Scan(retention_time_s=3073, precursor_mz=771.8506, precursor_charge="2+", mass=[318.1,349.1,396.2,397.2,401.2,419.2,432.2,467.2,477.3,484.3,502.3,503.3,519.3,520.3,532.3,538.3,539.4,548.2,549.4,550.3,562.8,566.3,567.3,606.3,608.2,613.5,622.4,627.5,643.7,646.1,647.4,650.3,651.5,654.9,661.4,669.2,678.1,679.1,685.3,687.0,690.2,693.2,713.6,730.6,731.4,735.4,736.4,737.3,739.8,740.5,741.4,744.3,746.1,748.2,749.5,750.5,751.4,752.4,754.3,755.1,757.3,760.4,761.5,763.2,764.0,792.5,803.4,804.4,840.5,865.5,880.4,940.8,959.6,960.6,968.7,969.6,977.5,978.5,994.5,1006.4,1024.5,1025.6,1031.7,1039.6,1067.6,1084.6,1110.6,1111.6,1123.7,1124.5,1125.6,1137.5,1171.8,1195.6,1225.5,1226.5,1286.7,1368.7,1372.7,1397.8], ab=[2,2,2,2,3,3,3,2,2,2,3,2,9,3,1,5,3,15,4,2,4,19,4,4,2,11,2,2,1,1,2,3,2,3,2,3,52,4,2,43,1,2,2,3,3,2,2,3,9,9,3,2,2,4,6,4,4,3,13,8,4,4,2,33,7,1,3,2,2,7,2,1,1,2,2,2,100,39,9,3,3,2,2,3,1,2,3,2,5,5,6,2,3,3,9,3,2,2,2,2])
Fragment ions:
432.2	y3 +QER
519.3	y4 +S
650.3	y5 +M
751.4	y6 +T
977.5	y8 +PE
562.8	y9(2+) +M(ox)
1225.5	y10 +T
613.5	y10(2+)
687.0	y11(2+) +F
419.2	b4
566.3	b5 +M(ox)
1024.5	b9
1368.7	b12 +SQE
502.3	y4-NH3
678.1	y11-H2O(2+)
401.2	b4-H2O
548.2	b5-H2O
1006.4	b9-H2O
538.3	a5
763.2	parent-H2O(2+)
520.3	y4 13C
549.4	b5-H2O 13C
567.3	b5 13C
978.5	y8 13C
1025.6	b9 13C
1226.5	y10 13C
Proposed sequence: AVFTM(ox)PETMSQER (0.99)
Elemental formula: C64H103N17O23S2; Error: +0.8 ppm; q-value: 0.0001; Protein match: Cysteine synthase (cysK, P63870); Residues: 92-104; Taxon: Staphylococcus aureus

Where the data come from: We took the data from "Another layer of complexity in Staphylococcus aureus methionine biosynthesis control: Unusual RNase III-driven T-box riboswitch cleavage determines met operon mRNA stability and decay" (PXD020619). The sample was taken from Staphylococcus aureus subsp. aureus str. Newman. Experimental condition: strain: Newman; material: cells; medium: chemically defined medium without methionine; treatment: methionine addition after methionine deprivation; dose: 10 mM methionine; time: 240 min after methionine addition; method: Orbitrap Elite, label-free. The enzyme used for digestion was trypsin. Dissociation method: CID. The fragment scans are low resolution (about ±0.5 m/z).